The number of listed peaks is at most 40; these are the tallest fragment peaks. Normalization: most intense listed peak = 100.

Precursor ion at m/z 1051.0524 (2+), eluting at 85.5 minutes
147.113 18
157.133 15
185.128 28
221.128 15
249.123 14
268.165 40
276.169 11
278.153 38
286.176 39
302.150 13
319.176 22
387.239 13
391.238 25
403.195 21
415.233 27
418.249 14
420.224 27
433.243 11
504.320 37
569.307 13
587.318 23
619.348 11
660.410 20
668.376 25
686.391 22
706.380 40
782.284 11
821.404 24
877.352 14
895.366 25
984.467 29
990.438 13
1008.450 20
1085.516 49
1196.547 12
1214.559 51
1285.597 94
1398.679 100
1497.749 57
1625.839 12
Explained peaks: 147.113 is y1 | 157.133 is a2 | 185.128 is b2 | 221.128 is int TF-CO | 249.123 is int TF | 268.165 is b3-H2O | 278.153 is y2 | 286.176 is b3 | 319.176 is int FK(+43.01) | 391.238 is y3 | 415.233 is b4-H2O | 420.224 is int TFK(+43.01) | 433.243 is b4 | 504.320 is y4 | 587.318 is b5-NH3 | 619.348 is y5 | 686.391 is b6-NH3 | 706.380 is y6 | 821.404 is y7 | 984.467 is y8 | 1085.516 is y9 | 1196.547 is y10-H2O | 1214.559 is y10 | 1285.597 is y11 | 1398.679 is y12 | 1497.749 is y13
Sequences that fit: {"ALTFK(+43.01)VLAETYDSDLIMK": "90%"}
Modifications: carbamylation on K5
Monoisotopic mass: 2100.0813 Da
Precursor error: +4.3 ppm
Bond coverage: 16 of 17
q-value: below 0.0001
From protein: Vitellogenin domain-containing protein (DPMN_192633, A0A9D4BFA6)
Protein positions: 599-616
Measured neutral mass: 2100.090 Da

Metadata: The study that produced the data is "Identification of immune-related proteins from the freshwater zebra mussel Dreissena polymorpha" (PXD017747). The sample under study is from Dreissena polymorpha. Hemolymph centrifuged into hemocytes (Tri-reagent extraction) and plasma (acetone precipitation); short SDS-PAGE migration, single band, trypsin digestion; nanoLC C18 90 min gradient, Q Exactive HF data-dependent Top20, spectral counting. Protease used: trypsin. MS instrument: Q Exactive HF.